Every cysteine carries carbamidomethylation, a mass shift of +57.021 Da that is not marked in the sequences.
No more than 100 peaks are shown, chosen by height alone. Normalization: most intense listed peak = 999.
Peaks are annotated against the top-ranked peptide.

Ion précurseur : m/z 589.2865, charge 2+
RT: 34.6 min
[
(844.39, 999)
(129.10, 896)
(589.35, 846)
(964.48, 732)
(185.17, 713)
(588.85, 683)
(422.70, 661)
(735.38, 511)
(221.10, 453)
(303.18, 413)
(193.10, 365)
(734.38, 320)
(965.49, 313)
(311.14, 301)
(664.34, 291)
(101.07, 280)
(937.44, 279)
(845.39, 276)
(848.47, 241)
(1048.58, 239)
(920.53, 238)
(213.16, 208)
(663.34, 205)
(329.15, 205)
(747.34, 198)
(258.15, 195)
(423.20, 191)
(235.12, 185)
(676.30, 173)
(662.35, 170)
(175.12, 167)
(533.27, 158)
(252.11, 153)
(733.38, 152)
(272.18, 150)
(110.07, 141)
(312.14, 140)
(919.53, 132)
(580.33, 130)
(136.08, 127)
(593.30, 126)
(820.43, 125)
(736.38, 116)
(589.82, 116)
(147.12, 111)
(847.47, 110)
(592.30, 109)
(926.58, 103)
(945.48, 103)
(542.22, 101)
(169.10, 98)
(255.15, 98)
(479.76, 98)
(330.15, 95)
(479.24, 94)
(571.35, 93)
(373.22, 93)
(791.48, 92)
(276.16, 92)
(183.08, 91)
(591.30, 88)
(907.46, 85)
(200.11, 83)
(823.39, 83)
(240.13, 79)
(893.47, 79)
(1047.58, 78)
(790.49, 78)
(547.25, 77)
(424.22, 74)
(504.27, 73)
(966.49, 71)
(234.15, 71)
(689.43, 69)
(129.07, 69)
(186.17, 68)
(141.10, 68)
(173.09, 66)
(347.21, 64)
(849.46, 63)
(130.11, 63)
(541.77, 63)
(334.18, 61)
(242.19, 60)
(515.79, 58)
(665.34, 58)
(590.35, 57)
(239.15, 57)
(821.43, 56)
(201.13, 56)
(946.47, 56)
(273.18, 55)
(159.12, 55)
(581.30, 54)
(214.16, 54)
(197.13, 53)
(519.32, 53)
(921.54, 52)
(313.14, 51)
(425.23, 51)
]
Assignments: y(7) at 844.39, y(7)²⁺ at 422.70, b(2) at 221.10, y(2) at 303.18, a(2) at 193.10, immonium Q at 101.07, y(7) M+1 at 845.39, y(6) at 747.34, y(7)²⁺ M+1 at 423.20, y(5) at 676.30, y(1) at 175.12, immonium Y at 136.08, internal PAEED at 542.22, y(8)²⁺ at 479.24, y(4) at 547.25, b(3) at 334.18
First choice: GYLPAEEDQR (99%)
Monoisotopic mass: 1176.5411 Da
Mass error: +14.7 ppm
Share of listed intensity explained: 26%
Bond coverage: 7 of 9
From protein: 1-deoxy-D-xylulose-5-phosphate synthase (dxs, A0A2X0QWQ0)
Position in protein: 255-264
Protein's organism: Brochothrix thermosphacta
Precursor neutral mass: 1176.558 Da
Order taken from the database: G1-Y2, E7-D8
Probable co-eluting peptide: VIGSGTSLDTAR, charge 2, m/z 588.82; its peaks: b(2) at 213.16, y(3) at 347.21, y(8) at 820.43, y(9) at 907.46, y(10) at 964.48

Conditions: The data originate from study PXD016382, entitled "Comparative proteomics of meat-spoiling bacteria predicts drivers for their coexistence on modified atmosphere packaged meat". The sample: material: bacterial cells; medium: meat simulation medium; time: exponential growth phase. Proteins were subjected to digestion with trypsin. Instrument: Q Exactive HF-X; fragmentation: HCD.